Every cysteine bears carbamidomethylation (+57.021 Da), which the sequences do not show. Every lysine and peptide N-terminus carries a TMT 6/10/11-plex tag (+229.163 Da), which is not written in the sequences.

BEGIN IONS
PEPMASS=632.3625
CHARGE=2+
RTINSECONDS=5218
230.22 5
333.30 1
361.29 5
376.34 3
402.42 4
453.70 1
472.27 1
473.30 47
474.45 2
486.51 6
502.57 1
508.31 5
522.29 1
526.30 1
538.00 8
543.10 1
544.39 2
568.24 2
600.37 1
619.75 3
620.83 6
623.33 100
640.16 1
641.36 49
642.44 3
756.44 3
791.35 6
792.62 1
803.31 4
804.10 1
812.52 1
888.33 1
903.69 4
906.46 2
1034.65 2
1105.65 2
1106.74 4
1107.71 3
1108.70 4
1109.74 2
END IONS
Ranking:
1. MFDPAPK (99%)
Bond coverage: 6 of 6
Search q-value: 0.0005
Protein: RBR-type E3 ubiquitin transferase (PAPYR_625, A0ABQ8V0M3)
Residues: 283-289
Species: Paratrimastix pyriformis
Residues the ladder does not order: none
Fragment matches:
mz,ion
641.36,y4
473.30,y2
791.35,b5
508.31,b2
361.29,b1
642.44,y4 M+1
376.34,y1
756.44,y5
544.39,y3
474.45,y2 M+1

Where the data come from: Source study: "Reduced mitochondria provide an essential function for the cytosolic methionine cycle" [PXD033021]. The material is from Paratrimastix pyriformis. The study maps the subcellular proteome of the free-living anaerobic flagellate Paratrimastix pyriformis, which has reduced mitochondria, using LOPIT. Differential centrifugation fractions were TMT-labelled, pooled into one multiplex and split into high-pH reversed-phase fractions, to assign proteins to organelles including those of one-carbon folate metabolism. Sample conditions: material: cells; tmt channels: differential centrifugation subcellular fractions (LOPIT). Cleaved with trypsin. Fragmentation by CID; spectra measured on Orbitrap Fusion. The fragment scans are low resolution (about ±0.5 m/z).